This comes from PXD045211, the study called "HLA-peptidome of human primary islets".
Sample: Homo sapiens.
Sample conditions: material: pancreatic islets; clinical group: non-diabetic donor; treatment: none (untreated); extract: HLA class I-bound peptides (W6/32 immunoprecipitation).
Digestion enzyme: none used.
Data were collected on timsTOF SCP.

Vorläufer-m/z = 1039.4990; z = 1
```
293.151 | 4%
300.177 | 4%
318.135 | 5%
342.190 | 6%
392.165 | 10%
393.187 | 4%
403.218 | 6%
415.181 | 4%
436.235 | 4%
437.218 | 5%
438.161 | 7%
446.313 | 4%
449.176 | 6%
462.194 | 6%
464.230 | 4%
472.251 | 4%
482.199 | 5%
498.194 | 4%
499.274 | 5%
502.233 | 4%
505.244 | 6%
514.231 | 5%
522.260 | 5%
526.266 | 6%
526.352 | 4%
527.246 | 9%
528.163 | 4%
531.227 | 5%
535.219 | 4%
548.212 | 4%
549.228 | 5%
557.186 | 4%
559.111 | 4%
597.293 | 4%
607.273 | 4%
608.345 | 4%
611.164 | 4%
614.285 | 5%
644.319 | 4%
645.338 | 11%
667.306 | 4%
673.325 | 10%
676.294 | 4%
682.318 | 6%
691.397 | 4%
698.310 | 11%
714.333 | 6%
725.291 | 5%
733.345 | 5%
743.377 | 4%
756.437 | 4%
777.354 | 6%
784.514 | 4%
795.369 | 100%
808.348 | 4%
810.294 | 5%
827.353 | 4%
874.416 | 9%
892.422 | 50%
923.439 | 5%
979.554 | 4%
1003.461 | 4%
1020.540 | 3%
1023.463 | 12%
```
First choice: FPPPSFNSF
Probability: 99%
Mods: none
Mass error: +10.2 ppm
Bond coverage: 6 of 8
Taxon: Homo sapiens
Neutral mass: 1038.492 Da
Order taken from the database: P4-S5, N7-S8
Fragment annotation: 342.190 -> b3, 514.231 -> y4, 526.266 -> b5, 645.338 -> a6, 673.325 -> b6, 698.310 -> y6, 777.354 -> y7-H2O, 795.369 -> y7, 874.416 -> b8, 892.422 -> y8